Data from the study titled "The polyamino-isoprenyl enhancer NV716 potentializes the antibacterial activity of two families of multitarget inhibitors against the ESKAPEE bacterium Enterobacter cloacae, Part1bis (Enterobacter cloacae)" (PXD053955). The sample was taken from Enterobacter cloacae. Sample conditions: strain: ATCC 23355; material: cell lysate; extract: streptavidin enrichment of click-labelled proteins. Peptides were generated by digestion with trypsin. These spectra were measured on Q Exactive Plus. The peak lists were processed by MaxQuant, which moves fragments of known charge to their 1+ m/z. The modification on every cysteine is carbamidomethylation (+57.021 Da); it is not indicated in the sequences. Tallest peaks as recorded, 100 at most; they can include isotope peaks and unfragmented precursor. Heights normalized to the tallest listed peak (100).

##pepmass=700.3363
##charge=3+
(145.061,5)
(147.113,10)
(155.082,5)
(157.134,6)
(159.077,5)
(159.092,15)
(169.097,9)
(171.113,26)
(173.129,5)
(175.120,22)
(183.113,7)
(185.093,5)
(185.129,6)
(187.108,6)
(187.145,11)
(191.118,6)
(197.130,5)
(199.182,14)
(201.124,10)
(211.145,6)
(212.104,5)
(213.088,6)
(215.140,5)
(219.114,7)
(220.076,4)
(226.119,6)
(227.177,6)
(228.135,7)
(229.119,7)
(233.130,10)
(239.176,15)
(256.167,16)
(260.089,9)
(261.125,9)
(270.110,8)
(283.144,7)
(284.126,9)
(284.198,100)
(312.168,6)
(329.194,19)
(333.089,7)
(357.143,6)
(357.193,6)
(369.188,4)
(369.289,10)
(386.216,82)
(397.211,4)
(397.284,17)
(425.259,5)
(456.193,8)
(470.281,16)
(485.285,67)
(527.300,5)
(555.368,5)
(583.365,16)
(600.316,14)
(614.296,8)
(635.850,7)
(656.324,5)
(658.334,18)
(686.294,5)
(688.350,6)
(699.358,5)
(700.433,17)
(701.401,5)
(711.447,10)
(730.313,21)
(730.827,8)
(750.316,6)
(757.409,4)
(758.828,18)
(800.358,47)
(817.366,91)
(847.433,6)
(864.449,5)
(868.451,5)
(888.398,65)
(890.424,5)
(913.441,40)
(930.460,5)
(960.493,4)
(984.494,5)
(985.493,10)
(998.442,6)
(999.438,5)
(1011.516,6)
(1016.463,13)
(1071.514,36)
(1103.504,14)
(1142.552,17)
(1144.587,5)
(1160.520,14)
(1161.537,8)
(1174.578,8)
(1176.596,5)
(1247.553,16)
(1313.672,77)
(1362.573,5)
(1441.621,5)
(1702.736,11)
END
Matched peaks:
m/z 284.198: b3
m/z 817.366: y8
m/z 386.216: y4
m/z 485.285: y5
m/z 888.398: y9
m/z 171.113: b2
m/z 175.120: y1
m/z 730.313: y15(2+)
m/z 329.194: y3
m/z 758.828: y16(2+)
m/z 397.284: b4
m/z 583.365: b5
m/z 1247.553: y13
m/z 470.281: int LIWG
m/z 159.092: W immonium
m/z 600.316: y6
m/z 199.182: int LL-CO
m/z 1160.520: y12
m/z 1103.504: y11
m/z 1016.463: y10
m/z 1702.736: y17
m/z 369.289: a4
m/z 260.089: int DSG
m/z 270.110: int GPD
m/z 456.193: int WGPD
m/z 333.089: int CGD
m/z 213.088: int PD
m/z 227.177: int LL
m/z 357.143: int GPDS
m/z 998.442: y10-H2O
m/z 357.193: int IWG
m/z 750.316: y16-NH3(2+)
m/z 312.168: y3-NH3
m/z 185.093: int PD-CO
m/z 212.104: int GPG
m/z 1362.573: y14
m/z 1441.621: y15-H2O
m/z 145.061: int SG
m/z 555.368: a5
m/z 999.438: y10-H2O+i
m/z 155.082: int GP
m/z 369.188: y4-NH3
Best match: GLLIWGPDSGSQACGDVGPGR, probability 0.99
Modified residues: only the fixed ones
Elemental formula: C89H139N27O30S
Explained intensity: 57%
Cleavages seen: 17 of 20
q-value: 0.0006
From protein: Coenzyme A biosynthesis bifunctional protein CoaBC (coaBC, A0A6S5JNQ4)
Residues: 146-166
Organism: Enterobacter cloacae
Residues whose order the peaks leave open: G1-L2, C14-G15, P19-G20